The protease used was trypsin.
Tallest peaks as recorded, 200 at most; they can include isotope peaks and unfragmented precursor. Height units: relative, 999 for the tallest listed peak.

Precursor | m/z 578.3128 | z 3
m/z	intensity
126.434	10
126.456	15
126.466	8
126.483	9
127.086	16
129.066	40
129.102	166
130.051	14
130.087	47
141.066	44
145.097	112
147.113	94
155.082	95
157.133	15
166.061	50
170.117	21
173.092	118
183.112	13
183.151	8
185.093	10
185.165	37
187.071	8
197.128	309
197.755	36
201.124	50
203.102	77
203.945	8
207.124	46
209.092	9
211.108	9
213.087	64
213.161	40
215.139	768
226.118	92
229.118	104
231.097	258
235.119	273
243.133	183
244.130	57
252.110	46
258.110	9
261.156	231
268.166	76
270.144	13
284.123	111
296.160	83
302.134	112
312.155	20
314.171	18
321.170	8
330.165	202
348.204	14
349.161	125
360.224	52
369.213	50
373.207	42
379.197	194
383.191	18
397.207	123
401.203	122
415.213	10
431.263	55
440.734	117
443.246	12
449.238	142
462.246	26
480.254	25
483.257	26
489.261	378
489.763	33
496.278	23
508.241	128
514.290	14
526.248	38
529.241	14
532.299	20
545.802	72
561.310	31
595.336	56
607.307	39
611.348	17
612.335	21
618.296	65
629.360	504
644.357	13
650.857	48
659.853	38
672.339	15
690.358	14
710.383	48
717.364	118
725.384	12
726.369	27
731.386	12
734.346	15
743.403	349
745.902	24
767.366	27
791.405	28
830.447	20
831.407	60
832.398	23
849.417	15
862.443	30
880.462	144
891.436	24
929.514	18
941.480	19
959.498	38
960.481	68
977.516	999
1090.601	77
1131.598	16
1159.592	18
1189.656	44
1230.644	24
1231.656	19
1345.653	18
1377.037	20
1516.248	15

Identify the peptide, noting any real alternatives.
1. ELATEVLPHNPTAVNK [99%]

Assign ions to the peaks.
129.102 y1-H2O, 130.087 y1-NH3, 145.097 AT-CO internal, 147.113 y1, 155.082 AT-H2O internal, 173.092 AT internal, 185.165 VL-CO internal, 201.124 EV-CO internal, 203.102 TE-CO internal, 207.124 PH-CO internal, 211.108 EV-H2O internal, 213.087 TE-H2O internal, 213.161 VL internal, 215.139 a2, 229.118 EV internal, 231.097 TE internal, 235.119 PH internal, 243.133 b2, 244.130 y2-NH3, 252.110 HN internal, 261.156 y2, 270.144 PTA internal, 284.123 ATE-H2O internal, 296.160 b3-H2O, 302.134 ATE internal, 312.155 TEV-H2O internal, 314.171 b3, 330.165 TEV internal, 348.204 LPH internal, 349.161 PHN internal, 360.224 y3, 369.213 PTAV internal, 397.207 b4-H2O, 401.203 ATEV internal, 415.213 b4, 431.263 y4, 440.734 y8(2+), 443.246 TEVL internal, 462.246 LPHN internal, 480.254 y9-H2O(2+), 483.257 PTAVN internal, 489.261 y9(2+), 489.763 y9(2+)+i, 514.290 y5-H2O, 526.248 b5-H2O, 545.802 y10(2+), 595.336 y11(2+), 611.348 y6-H2O, 612.335 y6-NH3, 618.296 PHNPTA internal, 629.360 y6, 650.857 y12-H2O(2+), 659.853 y12(2+), 710.383 y13(2+), 725.384 y7-H2O, 726.369 y7-NH3, 743.403 y7, 745.902 y14(2+), 862.443 y8-H2O, 880.462 y8, 959.498 y9-H2O, 960.481 y9-NH3, 977.516 y9, 1090.601 y10, 1189.656 y11

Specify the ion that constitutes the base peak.
The peak at m/z 977.516 is assigned to y9, which represents the last 9 residues (PHNPTAVNK), charge 1+.

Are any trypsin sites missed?
No.

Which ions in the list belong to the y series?
y1, y2, y3, y4, y6, y7, y8, y9, y10, y11, y12, y13 and y14.

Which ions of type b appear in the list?
b2, b3 and b4.